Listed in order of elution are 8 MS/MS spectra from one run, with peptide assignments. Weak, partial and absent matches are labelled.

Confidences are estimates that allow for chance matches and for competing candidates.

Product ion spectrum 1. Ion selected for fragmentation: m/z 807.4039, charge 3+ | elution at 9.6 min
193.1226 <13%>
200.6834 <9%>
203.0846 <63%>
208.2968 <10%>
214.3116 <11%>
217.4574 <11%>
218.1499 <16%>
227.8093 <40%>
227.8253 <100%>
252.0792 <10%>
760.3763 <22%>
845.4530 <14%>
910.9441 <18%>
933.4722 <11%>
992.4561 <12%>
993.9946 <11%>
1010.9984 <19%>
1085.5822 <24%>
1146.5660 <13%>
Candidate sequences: {"KGDVTVSVDEGVRPDTTVESMAK": "60%", "another sequence or form": "40%"}
Annotation: y2 = 218.15 | y14 2+ = 760.38 | y17 2+ = 910.94 | y19 2+ = 1011.00 | y22 2+ = 1146.57

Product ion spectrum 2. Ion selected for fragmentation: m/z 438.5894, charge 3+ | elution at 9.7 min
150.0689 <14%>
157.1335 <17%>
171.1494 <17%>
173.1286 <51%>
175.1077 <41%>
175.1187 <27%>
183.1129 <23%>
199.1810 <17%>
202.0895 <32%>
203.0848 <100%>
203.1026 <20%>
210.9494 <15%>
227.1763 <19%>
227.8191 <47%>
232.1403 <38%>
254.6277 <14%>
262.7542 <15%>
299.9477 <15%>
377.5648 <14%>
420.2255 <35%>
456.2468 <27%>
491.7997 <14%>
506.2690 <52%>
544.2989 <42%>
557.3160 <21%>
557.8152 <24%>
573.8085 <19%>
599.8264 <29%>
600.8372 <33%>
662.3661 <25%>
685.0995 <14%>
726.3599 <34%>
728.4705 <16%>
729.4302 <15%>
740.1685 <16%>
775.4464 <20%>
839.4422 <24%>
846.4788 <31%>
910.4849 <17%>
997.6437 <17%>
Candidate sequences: {"ILTEQIRIDGR": "99%"}
Calculated mass: 1312.7463 Da; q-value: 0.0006
Annotation: y1 = 175.12 | a2 = 199.18 | b2 = 227.18 | y2 = 232.14 | y9 2+ = 544.30 | y10 2+ = 600.84 | y6 = 729.43

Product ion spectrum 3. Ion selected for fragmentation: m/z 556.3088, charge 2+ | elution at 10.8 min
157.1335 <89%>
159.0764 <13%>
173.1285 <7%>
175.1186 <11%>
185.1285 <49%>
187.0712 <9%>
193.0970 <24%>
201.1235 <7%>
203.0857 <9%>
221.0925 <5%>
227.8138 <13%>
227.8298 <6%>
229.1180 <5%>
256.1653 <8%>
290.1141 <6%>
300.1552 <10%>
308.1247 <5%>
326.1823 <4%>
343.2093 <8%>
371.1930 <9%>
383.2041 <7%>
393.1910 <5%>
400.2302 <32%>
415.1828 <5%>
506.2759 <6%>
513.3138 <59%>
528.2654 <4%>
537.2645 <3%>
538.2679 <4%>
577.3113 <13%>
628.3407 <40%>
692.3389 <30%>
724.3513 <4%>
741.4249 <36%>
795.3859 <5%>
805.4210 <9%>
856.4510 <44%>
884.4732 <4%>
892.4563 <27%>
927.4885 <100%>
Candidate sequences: {"ALADLDLGPAR": "99%"}
Calculated mass: 1110.6033 Da; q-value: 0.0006
Annotation: a2 = 157.13 | internal AD-CO = 159.08 | y1 = 175.12 | b2 = 185.13 | internal AD = 187.07 | internal DL-CO = 201.12 | internal DL = 229.12 | b3 = 256.17 | internal LAD = 300.16 | y3-NH3 = 326.18 | y3 = 343.21 | b4 = 371.19 | y4-NH3 = 383.20 | y4 = 400.23 | internal ADLD = 415.18 | y5 = 513.31 | y6 = 628.34 | y7 = 741.42 | y8 = 856.45 | y9 = 927.49

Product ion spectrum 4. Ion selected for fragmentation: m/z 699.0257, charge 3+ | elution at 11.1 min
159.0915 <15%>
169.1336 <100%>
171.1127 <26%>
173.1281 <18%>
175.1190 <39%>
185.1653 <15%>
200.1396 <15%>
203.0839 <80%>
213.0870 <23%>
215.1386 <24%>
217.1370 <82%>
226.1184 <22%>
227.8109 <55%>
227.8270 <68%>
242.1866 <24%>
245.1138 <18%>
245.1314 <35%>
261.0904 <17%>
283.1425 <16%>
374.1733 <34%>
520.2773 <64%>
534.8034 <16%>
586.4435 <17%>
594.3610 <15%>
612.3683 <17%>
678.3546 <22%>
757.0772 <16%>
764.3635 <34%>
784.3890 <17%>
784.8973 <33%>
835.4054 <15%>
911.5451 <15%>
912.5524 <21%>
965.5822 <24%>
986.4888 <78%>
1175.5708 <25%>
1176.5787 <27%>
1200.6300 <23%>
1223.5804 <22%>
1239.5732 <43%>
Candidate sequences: {"LMELLKQPQYSPM(+15.99)PFEK": "90%"}
Calculated mass: 2094.0530 Da; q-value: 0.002
Annotation: a2 = 217.14 | b2 = 245.13 | b3 = 374.17 | y4 = 520.28 | y6 = 764.36 | y10-CH4SO = 1175.57 | y10-CH4SO isotope = 1176.58 | y10 = 1239.57

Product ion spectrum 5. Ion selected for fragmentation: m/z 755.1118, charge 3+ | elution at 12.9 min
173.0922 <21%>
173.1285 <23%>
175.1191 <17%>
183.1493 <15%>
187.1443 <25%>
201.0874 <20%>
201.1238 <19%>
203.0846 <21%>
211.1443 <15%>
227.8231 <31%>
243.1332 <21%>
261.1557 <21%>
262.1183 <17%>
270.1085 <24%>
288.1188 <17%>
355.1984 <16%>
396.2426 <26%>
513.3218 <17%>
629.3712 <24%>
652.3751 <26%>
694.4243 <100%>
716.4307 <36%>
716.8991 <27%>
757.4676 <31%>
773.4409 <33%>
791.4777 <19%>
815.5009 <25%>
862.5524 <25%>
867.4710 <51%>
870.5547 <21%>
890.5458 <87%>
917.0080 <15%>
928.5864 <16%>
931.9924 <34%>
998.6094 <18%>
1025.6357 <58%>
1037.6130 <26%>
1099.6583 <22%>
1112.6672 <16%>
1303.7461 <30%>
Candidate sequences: {"RPIVIDPVFNSPLVTQLINK": "99%"}
Calculated mass: 2262.3100 Da; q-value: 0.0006
Annotation: internal VT-CO = 173.13 | b3-H2O 2+ = 175.12 | internal PI-CO = 183.15 | internal VT = 201.12 | internal PI = 211.14 | y2 = 261.16 | internal FN = 262.12 | b7 2+ = 396.24 | y9 2+ = 513.32 | b6 = 694.42 | y6 = 716.43 | b7 = 791.48 | y7 = 815.50 | a8 = 862.55 | b8 = 890.55 | y8 = 928.59 | y9 = 1025.64 | b9 = 1037.61 | y10 = 1112.67

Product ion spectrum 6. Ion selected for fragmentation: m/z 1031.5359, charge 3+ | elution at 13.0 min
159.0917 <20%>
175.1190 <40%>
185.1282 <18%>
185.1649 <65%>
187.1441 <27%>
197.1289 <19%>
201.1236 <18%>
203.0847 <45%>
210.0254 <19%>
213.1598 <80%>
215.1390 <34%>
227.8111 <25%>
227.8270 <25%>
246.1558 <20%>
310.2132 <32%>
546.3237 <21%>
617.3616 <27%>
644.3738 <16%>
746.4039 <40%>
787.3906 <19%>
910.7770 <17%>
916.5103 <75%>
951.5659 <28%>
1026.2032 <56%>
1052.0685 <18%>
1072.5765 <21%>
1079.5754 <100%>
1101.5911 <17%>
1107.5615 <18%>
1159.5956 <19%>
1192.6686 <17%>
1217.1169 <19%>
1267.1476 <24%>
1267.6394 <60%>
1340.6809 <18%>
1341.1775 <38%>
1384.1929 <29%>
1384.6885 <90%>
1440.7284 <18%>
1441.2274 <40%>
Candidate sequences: {"VLLSFTDDVAERVLANNYSQNVVLGEAR": "90%"}
Calculated mass: 3091.5938 Da; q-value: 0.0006
Annotation: y1 = 175.12 | a2 = 185.16 | b2 = 213.16 | y2 = 246.16 | y6 = 644.37 | y19 2+ = 1052.07 | y10 = 1072.58 | y20 2+ = 1101.59 | y23 2+ = 1267.15 | y23 2+ isotope = 1267.64 | y24 2+ = 1340.68 | y24 2+ isotope = 1341.18 | y25 2+ = 1384.19 | y25 2+ isotope = 1384.69 | y26 2+ = 1440.73 | y26 2+ isotope = 1441.23
Apparently also in the isolation window: LTIAVNNDSPAKTIEDLKTMGDDYNNTLYGIEAGAGLTK [z=4] - b2 = 215.14 | y6 = 546.32 | y7 = 617.36 | y8 = 746.40 | y10 = 916.51 | y11 = 1079.58

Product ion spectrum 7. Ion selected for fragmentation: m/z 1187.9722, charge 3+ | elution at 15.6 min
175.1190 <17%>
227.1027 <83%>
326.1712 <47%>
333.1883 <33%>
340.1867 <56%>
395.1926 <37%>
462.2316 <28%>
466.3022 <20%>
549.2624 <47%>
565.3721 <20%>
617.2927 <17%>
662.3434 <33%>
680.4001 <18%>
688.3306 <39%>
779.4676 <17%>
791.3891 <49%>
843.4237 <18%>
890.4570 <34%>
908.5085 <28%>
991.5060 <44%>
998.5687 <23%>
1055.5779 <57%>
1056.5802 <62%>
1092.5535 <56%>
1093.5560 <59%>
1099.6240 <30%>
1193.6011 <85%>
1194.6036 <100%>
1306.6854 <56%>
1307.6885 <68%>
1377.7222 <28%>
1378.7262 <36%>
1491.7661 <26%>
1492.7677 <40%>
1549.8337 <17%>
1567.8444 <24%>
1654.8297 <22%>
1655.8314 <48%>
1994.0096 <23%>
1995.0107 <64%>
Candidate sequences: {"LVLADALTDADAENPDLLIDVATLTGAQIVALGNR": "60%", "another sequence or form": "40%"}
Annotation: y1 = 175.12 | b8-H2O = 779.47 | y10 = 998.57 | y11 = 1099.62
Apparently also in the isolation window: VIGPVVDVEFPLDSVPEIYNALTTTVELSEGTR [z=3] - y3 = 333.19 | y4 = 462.23 | b5 = 466.30 | y5 = 549.26 | b6 = 565.37 | y6 = 662.34 | b7 = 680.40 | y7 = 791.39 | y8 = 890.46 | b9 = 908.51 | y9 = 991.51 | b10 = 1055.58 | y10 = 1092.55 | y11 = 1193.60 | y12 = 1306.69 | y13 = 1377.72 | y14 = 1491.77 | y15 = 1654.83 | y18 = 1994.01

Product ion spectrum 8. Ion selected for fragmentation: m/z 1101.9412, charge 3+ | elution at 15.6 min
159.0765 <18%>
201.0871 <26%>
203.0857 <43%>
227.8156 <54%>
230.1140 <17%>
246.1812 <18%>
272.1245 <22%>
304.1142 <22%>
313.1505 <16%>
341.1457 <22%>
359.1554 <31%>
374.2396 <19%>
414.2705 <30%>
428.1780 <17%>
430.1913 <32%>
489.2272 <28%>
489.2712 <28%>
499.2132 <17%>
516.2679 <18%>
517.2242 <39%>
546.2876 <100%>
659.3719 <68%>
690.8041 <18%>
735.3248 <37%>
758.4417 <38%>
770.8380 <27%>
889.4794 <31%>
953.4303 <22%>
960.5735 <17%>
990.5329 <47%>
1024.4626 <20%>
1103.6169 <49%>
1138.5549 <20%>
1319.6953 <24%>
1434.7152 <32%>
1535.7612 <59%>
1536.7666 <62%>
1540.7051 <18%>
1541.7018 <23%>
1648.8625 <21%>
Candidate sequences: {"VIEAGNLLVIPTDTVYGIAADAFSASAVTALLK": "45%", "another sequence or form": "55%"}
Annotation: y10 = 960.57

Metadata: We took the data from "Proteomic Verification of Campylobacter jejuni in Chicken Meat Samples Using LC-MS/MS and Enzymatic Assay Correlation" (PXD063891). Experimental condition: material: bacterial colonies isolated from retail chicken meat; medium: selective agar, microaerobic, 37 °C; extract: whole-cell lysate, in-gel trypsin digest. The proteins were cleaved with trypsin. Which instrument? Orbitrap Exploris 240.